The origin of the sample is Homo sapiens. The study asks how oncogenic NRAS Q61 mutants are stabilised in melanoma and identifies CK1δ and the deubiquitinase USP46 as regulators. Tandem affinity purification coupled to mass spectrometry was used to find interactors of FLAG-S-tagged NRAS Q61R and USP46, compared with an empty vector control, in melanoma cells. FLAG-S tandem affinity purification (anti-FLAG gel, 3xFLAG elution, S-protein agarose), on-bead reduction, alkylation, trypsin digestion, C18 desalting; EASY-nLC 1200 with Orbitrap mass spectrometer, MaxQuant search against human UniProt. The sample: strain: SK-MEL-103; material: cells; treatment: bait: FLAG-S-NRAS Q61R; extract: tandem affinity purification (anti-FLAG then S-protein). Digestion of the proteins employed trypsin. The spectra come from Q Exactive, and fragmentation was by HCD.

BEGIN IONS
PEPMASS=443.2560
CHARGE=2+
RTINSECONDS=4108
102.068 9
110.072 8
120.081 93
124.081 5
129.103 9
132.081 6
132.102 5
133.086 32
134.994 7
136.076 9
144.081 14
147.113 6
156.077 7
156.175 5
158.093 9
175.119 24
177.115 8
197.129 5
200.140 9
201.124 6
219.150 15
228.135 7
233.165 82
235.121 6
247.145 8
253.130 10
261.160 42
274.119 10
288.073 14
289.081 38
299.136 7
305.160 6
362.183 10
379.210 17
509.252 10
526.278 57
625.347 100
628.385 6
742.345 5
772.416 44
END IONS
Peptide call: IFVFGFR (prob. 0.99)
Formula: C46H64N10O8; Calculated mass: 884.4909 Da; Precursor error: +7.4 ppm; Cleavages seen: 5 of 6; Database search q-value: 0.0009; Protein match: Small ribosomal subunit protein eS24 (RPS24, P62847); Location: 55-61; Species: Homo sapiens
Labelled peaks: immonium F at 120.081; y1-17 at 158.093; y1 at 175.119; int. FV-28 at 219.150; a2 at 233.165; int. FV at 247.145; b2 at 261.160; y2-17 at 305.160; y3-17 at 362.183; y3 at 379.210; y4-17 at 509.252; y4 at 526.278; y5 at 625.347; y6 at 772.416